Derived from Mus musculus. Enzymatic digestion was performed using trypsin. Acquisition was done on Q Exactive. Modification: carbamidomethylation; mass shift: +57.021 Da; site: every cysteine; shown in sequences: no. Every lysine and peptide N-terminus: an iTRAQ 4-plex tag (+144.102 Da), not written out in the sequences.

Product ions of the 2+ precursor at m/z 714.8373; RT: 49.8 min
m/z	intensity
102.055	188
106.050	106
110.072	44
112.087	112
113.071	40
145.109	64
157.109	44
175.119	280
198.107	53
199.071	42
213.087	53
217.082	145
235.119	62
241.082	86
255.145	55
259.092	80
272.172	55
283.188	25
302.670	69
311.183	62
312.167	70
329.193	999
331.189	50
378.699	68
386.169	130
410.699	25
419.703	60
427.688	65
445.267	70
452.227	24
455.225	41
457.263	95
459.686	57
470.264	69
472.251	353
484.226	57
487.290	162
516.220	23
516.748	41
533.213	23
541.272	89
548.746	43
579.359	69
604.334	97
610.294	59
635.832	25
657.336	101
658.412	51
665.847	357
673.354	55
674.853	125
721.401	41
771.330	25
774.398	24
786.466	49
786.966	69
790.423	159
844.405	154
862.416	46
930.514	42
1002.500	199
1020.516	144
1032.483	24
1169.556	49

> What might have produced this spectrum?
{"WRPHS(ph)PDGPR": 0.99}

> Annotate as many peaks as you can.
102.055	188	unassigned
106.050	106	unassigned
110.072	44	Imm-H
112.087	112	Imm-R-NH3
113.071	40	unassigned
145.109	64	whole tag
157.109	44	y1-H2O
175.119	280	y1
198.107	53	unassigned
199.071	42	unassigned
213.087	53	int(PD)
217.082	145	unassigned
235.119	62	int(PH)
241.082	86	unassigned
255.145	55	y2-NH3
259.092	80	unassigned
272.172	55	y2
283.188	25	unassigned
302.670	69	unassigned
311.183	62	y3-H2O
312.167	70	y3-NH3
329.193	999	y3
331.189	50	b1
378.699	68	unassigned
386.169	130	unassigned
410.699	25	unassigned
419.703	60	unassigned
427.688	65	unassigned
445.267	70	unassigned
452.227	24	unassigned
455.225	41	unassigned
457.263	95	unassigned
459.686	57	unassigned
470.264	69	b2-NH3
472.251	353	unassigned
484.226	57	b6-H2O(2+)
487.290	162	b2
516.220	23	unassigned
516.748	41	unassigned
533.213	23	unassigned
541.272	89	y5
548.746	43	unassigned
579.359	69	unassigned
604.334	97	unassigned
610.294	59	y6-H3PO4
635.832	25	unassigned
657.336	101	unassigned
658.412	51	unassigned
665.847	357	prec-H3PO4(2+)
673.354	55	unassigned
674.853	125	unassigned
721.401	41	b4
771.330	25	unassigned
774.398	24	unassigned
786.466	49	unassigned
786.966	69	unassigned
790.423	159	b5-H3PO4
844.405	154	y8-H3PO4
862.416	46	unassigned
930.514	42	unassigned
1002.500	199	b7-H3PO4
1020.516	144	unassigned
1032.483	24	unassigned
1169.556	49	unassigned

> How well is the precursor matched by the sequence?
Compared with the calculated m/z (714.8363), the error amounts to +1.3 ppm.

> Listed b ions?
b1, b2 and b4.